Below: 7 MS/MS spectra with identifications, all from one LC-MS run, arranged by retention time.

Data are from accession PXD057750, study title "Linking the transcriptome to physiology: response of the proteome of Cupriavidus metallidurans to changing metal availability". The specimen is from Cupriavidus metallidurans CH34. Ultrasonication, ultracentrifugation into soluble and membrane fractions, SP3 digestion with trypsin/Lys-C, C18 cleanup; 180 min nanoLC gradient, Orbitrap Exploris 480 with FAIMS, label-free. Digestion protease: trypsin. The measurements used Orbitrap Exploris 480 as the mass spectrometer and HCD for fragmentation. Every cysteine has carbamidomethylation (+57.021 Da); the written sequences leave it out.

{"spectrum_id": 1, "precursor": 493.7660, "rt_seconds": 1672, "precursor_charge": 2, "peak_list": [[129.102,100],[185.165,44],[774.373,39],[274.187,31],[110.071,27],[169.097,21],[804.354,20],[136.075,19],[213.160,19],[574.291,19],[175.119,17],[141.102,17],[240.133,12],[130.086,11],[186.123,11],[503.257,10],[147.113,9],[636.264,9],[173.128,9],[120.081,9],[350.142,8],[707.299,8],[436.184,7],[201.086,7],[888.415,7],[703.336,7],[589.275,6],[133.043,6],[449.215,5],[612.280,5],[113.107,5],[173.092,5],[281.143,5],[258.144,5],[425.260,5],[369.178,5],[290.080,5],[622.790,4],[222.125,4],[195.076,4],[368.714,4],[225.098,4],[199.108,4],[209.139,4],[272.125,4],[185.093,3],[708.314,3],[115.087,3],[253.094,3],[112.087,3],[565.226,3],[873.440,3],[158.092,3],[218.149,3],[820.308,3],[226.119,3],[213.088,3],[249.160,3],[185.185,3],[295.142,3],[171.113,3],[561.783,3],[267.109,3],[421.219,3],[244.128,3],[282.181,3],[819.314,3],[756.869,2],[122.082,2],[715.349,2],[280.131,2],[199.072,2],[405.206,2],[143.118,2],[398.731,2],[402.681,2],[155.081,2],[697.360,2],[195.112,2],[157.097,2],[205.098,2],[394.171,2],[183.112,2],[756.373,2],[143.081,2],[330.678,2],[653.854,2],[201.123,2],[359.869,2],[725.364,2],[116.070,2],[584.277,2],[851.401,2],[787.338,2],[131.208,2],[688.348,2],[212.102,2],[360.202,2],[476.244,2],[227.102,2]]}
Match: LVAEAGGDVR - 99%
Chemical formula: C41H71N13O15; Protein match: Methionine synthase (metH, Q1LSA2); Residues the ladder does not order: G6-D8
Marked peaks: 185.165 (a(2)), 774.373 (y(8)), 274.187 (y(2)), 213.160 (b(2)), 574.291 (y(6)), 175.119 (y(1)), 503.257 (y(5)), 703.336 (y(7)), 272.125 (internal-AEA), 112.087 (imm(R-NH3)), 873.440 (y(9)), 158.092 (y(1)-NH3)

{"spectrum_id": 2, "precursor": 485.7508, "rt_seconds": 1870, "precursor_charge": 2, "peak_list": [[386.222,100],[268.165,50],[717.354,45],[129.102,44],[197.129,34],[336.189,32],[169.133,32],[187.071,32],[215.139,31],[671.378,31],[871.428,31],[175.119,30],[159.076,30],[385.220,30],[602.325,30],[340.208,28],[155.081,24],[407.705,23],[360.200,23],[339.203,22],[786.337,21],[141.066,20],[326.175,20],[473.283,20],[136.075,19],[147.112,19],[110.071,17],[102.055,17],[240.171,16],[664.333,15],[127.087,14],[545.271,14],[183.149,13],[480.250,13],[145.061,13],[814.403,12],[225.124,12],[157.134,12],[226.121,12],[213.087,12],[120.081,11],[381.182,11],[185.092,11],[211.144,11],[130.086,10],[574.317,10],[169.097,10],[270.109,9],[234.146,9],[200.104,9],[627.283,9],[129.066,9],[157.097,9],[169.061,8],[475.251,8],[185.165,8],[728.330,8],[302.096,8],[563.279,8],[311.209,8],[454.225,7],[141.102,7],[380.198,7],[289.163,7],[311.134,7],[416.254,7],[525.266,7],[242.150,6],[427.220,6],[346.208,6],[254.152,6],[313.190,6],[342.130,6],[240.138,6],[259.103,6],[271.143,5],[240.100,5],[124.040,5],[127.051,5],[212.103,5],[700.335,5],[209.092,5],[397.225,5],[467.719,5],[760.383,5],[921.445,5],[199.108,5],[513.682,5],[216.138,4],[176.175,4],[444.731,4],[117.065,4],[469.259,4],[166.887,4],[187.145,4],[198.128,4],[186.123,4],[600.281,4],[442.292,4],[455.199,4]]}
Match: VGPDELANR - 99%
Chemical formula: C40H67N13O15; Protein match: Branched-chain amino acid ABC transporter substrate-binding protein (Rmet_3975, Q1LG83); Residues the ladder does not order: none
Marked peaks: 717.354 (y(6)), 129.102 (a(2)), 871.428 (y(8)), 175.119 (y(1)), 602.325 (y(5)), 407.705 (y(7)(2+)), 360.200 (y(3)), 473.283 (y(4)), 102.055 (imm(E)), 664.333 (b(7)-H2O), 814.403 (y(7)), 270.109 (internal-GPD), 157.097 (b(2)), 289.163 (y(2)), 427.220 (y(8)-H2O(2+)), 254.152 (b(3)), 342.130 (internal-PDE), 700.335 (y(6)-NH3)
Apparently also in the isolation window: EGIPVEQAK (2+, m/z 485.76): 147.112 (y(1)), 187.071 (b(2)), 346.208 (y(3)), 475.251 (y(4)), 574.317 (y(5)), 671.378 (y(6))

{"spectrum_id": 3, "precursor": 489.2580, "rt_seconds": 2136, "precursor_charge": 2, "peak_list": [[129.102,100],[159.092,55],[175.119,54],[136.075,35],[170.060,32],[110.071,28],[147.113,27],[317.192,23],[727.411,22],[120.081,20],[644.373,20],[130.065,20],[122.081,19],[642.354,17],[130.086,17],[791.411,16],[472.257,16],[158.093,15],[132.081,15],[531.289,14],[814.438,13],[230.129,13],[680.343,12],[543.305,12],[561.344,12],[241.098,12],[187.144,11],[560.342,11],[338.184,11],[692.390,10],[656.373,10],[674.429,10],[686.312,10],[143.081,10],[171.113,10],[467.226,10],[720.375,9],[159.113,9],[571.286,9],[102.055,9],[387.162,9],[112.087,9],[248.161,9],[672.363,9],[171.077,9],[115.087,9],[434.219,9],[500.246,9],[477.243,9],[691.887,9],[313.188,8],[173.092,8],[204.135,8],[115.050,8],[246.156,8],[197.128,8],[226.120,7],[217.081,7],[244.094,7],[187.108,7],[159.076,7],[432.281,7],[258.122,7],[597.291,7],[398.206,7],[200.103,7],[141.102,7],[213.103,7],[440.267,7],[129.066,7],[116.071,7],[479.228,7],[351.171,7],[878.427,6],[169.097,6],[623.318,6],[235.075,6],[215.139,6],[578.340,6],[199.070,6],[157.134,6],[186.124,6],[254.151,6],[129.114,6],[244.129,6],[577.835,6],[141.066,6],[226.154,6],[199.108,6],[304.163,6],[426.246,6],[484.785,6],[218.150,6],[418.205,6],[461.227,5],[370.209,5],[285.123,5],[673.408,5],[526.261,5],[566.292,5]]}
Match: VSM[Oxidation]LLNER - 90%
Chemical formula: C40H72N12O14S; Protein match: Uncharacterized protein (Rmet_2016, Q1LLT1); Residues the ladder does not order: V1-S2
Marked peaks: 175.119 (y(1)), 727.411 (y(6)-CH4SO), 644.373 (y(5)), 791.411 (y(6)), 158.093 (y(1)-NH3), 531.289 (y(4)), 814.438 (y(7)-CH4SO), 159.113 (a(2)), 102.055 (imm(E)), 112.087 (imm(R-NH3)), 187.108 (b(2)), 169.097 (b(2)-H2O), 129.114 (imm(R)), 304.163 (y(2)), 418.205 (y(3))
Apparently also in the isolation window: RDDIADTGGVEYR (3+, m/z 489.57): 338.184 (y(2)), 387.162 (b(3)), 467.226 (y(3)), 500.246 (b(4)), 566.292 (y(4)), 571.286 (b(5)), 623.318 (y(5)), 686.312 (b(6))

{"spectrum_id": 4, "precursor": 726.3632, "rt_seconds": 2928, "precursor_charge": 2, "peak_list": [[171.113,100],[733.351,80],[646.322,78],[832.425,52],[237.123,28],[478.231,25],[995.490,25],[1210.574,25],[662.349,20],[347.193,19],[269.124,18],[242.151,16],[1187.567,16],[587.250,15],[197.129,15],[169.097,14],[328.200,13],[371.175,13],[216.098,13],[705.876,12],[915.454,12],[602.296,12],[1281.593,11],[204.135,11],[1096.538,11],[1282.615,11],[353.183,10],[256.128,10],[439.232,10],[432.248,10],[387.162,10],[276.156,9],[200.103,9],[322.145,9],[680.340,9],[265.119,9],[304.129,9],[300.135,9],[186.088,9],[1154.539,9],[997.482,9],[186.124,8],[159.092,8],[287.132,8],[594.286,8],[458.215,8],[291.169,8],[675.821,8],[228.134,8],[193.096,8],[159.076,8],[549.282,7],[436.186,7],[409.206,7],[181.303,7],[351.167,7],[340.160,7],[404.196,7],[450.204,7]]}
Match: VAAGGTYVSPAMAEK - 99%
Chemical formula: C63H102N16O21S; Protein match: Two component transcriptional regulator, LuxR family (Rmet_4516, Q1LEP5); Residues the ladder does not order: V1-A2, P10-A11, E14-K15
Marked peaks: 171.113 (b(2)), 733.351 (y(7)), 646.322 (y(6)), 832.425 (y(8)), 237.123 (internal-TY-CO), 478.231 (y(4)), 995.490 (y(9)), 1210.574 (y(12)), 347.193 (y(3)), 242.151 (b(3)), 169.097 (internal-PA), 371.175 (internal-PAMA), 216.098 (internal-GGT), 602.296 (b(7)-H2O), 1281.593 (y(13)), 1096.538 (y(10)), 256.128 (internal-SPA), 439.232 (b(6)-H2O), 276.156 (y(2)), 200.103 (internal-AAG), 265.119 (internal-TY), 300.135 (internal-PAM), 186.088 (internal-AGG), 159.076 (internal-GT)

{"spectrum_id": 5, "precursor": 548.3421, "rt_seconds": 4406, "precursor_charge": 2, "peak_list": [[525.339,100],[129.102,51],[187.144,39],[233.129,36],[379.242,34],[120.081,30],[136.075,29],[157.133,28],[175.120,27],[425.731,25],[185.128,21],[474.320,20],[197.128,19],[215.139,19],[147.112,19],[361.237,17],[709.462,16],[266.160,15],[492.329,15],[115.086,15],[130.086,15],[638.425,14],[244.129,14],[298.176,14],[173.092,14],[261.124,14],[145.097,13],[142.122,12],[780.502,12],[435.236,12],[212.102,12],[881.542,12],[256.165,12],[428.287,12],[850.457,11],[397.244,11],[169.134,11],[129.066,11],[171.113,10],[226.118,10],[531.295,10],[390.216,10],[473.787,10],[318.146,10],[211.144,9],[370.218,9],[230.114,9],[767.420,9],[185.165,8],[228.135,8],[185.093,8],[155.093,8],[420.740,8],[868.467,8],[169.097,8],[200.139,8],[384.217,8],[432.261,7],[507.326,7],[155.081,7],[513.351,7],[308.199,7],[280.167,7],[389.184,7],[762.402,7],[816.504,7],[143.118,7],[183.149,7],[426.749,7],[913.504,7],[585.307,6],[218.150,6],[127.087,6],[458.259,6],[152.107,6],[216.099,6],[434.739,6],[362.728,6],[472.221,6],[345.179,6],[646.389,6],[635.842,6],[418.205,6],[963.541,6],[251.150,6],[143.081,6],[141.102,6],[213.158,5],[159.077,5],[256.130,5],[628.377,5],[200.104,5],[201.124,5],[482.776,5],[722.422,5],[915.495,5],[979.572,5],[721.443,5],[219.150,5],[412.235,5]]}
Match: LTTAALPPLAK - 99%
Chemical formula: C51H90N12O14; Protein match: Large extracellular alpha-helicalprotein (Rmet_3531, Q1LHH3); Residues the ladder does not order: L1-T2, P8-L9
Marked peaks: 525.339 (y(5)), 129.102 (y(1)-H2O), 187.144 (a(2)), 197.128 (b(2)-H2O), 215.139 (b(2)), 147.112 (y(1)), 709.462 (y(7)), 130.086 (y(1)-NH3), 638.425 (y(6)), 244.129 (internal-TAA), 298.176 (b(3)-H2O), 780.502 (y(8)), 881.542 (y(9)), 256.165 (internal-AAL), 428.287 (y(4)), 226.118 (internal-TAA-H2O), 200.139 (y(2)-H2O), 308.199 (internal-LPP), 218.150 (y(2)), 458.259 (b(5)), 345.179 (internal-TTAA), 201.124 (y(2)-NH3)

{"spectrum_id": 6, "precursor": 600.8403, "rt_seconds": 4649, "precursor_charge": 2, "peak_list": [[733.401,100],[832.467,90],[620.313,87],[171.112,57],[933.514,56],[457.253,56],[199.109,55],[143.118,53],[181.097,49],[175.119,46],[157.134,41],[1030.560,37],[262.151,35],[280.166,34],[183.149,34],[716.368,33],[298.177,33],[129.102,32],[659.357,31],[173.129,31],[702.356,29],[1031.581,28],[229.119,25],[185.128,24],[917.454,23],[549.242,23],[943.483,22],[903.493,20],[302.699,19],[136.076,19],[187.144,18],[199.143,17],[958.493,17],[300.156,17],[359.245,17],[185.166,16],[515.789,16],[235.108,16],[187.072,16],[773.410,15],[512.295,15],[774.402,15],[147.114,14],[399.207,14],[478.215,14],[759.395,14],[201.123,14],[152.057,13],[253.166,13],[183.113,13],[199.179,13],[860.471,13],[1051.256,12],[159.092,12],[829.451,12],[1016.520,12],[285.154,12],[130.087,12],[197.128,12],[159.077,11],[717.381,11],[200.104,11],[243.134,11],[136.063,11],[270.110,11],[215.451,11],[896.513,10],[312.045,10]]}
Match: GIPTVLYGAGPR - 99%
Chemical formula: C55H89N15O15; Protein match: Acetylornithine deacetylase/succinyl-diaminopimelate desuccinylase related protein (Rmet_3442, Q1LHR2); Residues the ladder does not order: G1-I2, G8-P11
Marked peaks: 733.401 (y(7)), 832.467 (y(8)), 620.313 (y(6)), 171.112 (b(2)), 933.514 (y(9)), 457.253 (y(5)), 143.118 (a(2)), 175.119 (y(1)), 1030.560 (y(10)), 280.166 (internal-PTV-H2O), 716.368 (y(7)-NH3), 298.177 (internal-PTV), 136.076 (imm(Y)), 515.789 (y(10)(2+))

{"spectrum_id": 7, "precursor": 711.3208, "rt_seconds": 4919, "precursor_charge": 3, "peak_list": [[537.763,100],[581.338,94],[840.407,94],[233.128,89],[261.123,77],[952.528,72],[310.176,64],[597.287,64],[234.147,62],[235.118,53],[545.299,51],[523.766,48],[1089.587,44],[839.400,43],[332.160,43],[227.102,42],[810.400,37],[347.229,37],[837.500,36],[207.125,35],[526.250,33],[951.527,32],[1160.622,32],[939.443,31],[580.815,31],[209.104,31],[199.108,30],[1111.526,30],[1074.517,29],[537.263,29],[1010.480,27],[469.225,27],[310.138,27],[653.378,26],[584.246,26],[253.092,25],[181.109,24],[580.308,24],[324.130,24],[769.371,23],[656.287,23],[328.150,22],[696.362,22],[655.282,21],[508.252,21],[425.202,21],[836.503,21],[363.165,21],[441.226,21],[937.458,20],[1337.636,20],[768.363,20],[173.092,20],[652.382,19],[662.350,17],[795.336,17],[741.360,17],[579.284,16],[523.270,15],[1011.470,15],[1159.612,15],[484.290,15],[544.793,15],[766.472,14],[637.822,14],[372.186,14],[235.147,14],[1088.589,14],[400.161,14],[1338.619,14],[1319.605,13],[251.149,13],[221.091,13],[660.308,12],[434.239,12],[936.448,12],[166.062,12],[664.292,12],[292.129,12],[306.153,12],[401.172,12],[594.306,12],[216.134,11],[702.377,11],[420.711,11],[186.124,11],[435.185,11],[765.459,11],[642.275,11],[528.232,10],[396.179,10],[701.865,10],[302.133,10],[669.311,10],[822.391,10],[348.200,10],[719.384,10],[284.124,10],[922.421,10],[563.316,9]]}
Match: AAYGVDSMPETAENVATDYK - 99%
Chemical formula: C91H138N22O35S; Protein match: Beta-ketoadipyl-CoA thiolase (Rmet_3669, Q1LH35); Residues the ladder does not order: A1-G4, V5-S7, P9-E10, Y19-K20
Marked peaks: 310.176 (y(2)), 597.287 (y(5)), 810.400 (y(7)), 526.250 (y(4)), 939.443 (y(8)), 1111.526 (y(10)), 1010.480 (y(9)), 696.362 (y(6)), 425.202 (y(3)), 363.165 (b(4)), 1337.636 (y(12)), 795.336 (b(8)), 579.284 (y(5)-H2O), 1319.605 (y(12)-H2O), 660.308 (y(12)-H2O(2+)), 664.292 (b(7)), 669.311 (y(12)(2+)), 922.421 (y(8)-NH3)